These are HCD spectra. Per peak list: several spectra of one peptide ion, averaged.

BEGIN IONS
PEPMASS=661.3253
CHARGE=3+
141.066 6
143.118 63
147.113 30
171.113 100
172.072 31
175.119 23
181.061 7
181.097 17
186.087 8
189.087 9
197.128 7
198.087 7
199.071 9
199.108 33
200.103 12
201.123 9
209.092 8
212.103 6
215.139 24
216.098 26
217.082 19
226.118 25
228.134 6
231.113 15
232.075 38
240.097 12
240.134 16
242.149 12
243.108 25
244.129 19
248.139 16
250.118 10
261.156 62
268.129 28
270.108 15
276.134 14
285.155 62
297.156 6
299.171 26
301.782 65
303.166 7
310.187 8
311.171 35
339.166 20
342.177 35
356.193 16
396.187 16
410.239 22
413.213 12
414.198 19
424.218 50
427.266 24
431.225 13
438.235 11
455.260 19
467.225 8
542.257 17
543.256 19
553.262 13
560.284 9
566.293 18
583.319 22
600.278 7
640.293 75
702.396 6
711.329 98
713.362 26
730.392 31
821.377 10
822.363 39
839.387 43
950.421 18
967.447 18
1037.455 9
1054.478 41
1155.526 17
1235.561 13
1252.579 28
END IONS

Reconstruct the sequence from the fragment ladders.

Since the precursor at m/z 661.3253 has charge 3+, its neutral mass is 1980.954 Da.

From the C-terminus, the y series, with water plus one proton (19.018) as its origin:
y1 147.113: +128.095 = K
y2 261.156: +114.043 = N
y3 424.218: +163.062 = Y
y4 553.262: +129.044 = E
y5 640.293: +87.031 = S
y6 711.329: +71.036 = A
y7 839.387: +128.058 = Q
y8 967.447: +128.060 = Q
y9 1054.478: +87.031 = S
y10 1155.526: +101.048 = T
y11 1252.579: +97.053 = P
Last y ion to whole peptide (MH+): 729.38 = an unresolved gap

The b series goes from the N-terminus, and its starting value is a proton (1.007):
b2 171.113: +170.106 = a gap that could be A + V, or G + L/I
b3 285.155: +114.042 = N
b4 342.177: +57.022 = G
b5 455.260: +113.083 = L/I
b6 583.319: +128.059 = Q
b7 730.392: +147.073 = F

Reading, N- to C-terminus: [gap 170.106]NGLQFPTSQQASEYNK (unresolved stretches are given as masses). Any L could be I.

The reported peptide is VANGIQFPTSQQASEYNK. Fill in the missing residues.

Gap 170.106 -> VA (170.106)
The whole peptide comes to 1980.954 Da, against 1980.954 measured.

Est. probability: 99%
Fragment annotation: 171.113 is b2, 711.329 is y6, 640.293 is y5, 143.118 is a2, 261.156 is y2, 285.155 is b3, 424.218 is y3, 839.387 is y7, 1054.478 is y9, 822.363 is y7-NH3, 342.177 is b4, 199.108 is int(PT), 730.392 is b7, 172.072 is int(NG), 147.113 is y1, 1252.579 is y11, 268.129 is b3-NH3, 713.362 is b7-NH3, 299.171 is int(GIQ), 216.098 is int(SQ), 243.108 is int(ANG), 427.266 is a5, 583.319 is b6, 244.129 is y2-NH3, 414.198 is int(PTSQ), 455.260 is b5, 217.082 is int(SE), 950.421 is y8-NH3, 566.293 is b6-NH3, 967.447 is y8, 1155.526 is y10, 181.097 is int(PT-H2O), 542.257 is int(PTSQQ), 248.139 is int(QF-CO), 356.193 is int(ANGI), 276.134 is int(QF), 1235.561 is y11-NH3, 553.262 is y4, 200.103 is int(QA), 413.213 is int(NGIQ), 242.149 is int(IQ), 438.235 is b5-NH3, 821.377 is y7-H2O, 189.087 is int(TS), 1037.455 is y9-NH3, 199.071 is int(SE-H2O), 186.087 is int(AN), 198.087 is int(SQ-H2O), 702.396 is a7